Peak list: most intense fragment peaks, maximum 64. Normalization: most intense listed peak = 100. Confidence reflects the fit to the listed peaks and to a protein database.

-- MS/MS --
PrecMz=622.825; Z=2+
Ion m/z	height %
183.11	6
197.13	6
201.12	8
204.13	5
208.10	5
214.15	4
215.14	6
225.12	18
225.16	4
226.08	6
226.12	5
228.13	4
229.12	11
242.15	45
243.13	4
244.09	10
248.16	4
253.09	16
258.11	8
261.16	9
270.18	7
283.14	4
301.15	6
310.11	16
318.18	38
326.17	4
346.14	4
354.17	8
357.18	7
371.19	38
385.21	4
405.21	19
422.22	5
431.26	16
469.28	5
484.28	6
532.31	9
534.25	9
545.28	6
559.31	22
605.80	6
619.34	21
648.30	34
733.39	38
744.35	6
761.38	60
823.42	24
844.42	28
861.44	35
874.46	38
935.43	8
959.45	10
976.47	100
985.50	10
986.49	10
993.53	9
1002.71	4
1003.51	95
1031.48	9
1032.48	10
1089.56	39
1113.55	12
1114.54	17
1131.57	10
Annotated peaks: y2 = 204.13, a2 = 214.15, int EI-CO = 215.14, b2-NH3 = 225.12, int NE-H2O = 226.08, int LN = 228.13, b2 = 242.15, int EI = 243.13, int NE = 244.09, int QE = 258.11, y3-NH3 = 301.15, y3 = 318.18, b3-NH3 = 354.17, int LNE = 357.18, b3 = 371.19, y4 = 405.21, b4 = 484.28, y5 = 534.25, y6 = 648.30, y7-NH3 = 744.35, y7 = 761.38, b7-NH3 = 823.42, y8 = 874.46, y9-H2O = 985.50, y9-NH3 = 986.49, y9 = 1003.51, y10-H2O = 1113.55, y10-NH3 = 1114.54, y10 = 1131.57
Interpretation: LQEILNESNGK - 99%
Formula: C52H89N15O20
Calculated mass: 1243.6408 Da
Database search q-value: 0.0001
Organism: Saccharomyces cerevisiae
Stretches of unproven order: G10-K11

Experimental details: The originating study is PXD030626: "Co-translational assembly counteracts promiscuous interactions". The sample is from Saccharomyces cerevisiae. Digest: trypsin. MS instrument: Orbitrap Fusion Lumos. The software merged each recognised isotope cluster into one peak at charge 1.